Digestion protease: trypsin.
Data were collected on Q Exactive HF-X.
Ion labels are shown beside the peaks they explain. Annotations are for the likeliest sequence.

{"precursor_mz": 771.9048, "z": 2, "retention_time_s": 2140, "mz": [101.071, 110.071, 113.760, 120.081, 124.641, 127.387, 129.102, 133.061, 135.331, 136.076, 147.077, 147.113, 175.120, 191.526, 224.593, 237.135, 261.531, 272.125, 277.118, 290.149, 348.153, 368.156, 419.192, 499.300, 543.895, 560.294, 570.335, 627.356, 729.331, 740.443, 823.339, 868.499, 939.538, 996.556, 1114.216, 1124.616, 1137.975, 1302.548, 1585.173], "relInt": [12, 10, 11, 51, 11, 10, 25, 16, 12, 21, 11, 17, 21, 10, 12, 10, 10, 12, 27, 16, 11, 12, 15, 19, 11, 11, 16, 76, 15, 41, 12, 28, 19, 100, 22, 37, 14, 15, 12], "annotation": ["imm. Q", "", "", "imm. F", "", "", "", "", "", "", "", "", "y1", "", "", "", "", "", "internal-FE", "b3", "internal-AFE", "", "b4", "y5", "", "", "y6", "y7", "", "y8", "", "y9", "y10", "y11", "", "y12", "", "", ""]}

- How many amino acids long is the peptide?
  16 amino acid residues.

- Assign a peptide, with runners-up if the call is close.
  AAFEQGAQLGAGPVAR
Reliability: almost certain, 99%
Next best: -

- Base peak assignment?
  m/z 996.556 is identified as y11, representing the last 11 residues (GAQLGAGPVAR), charge 1+.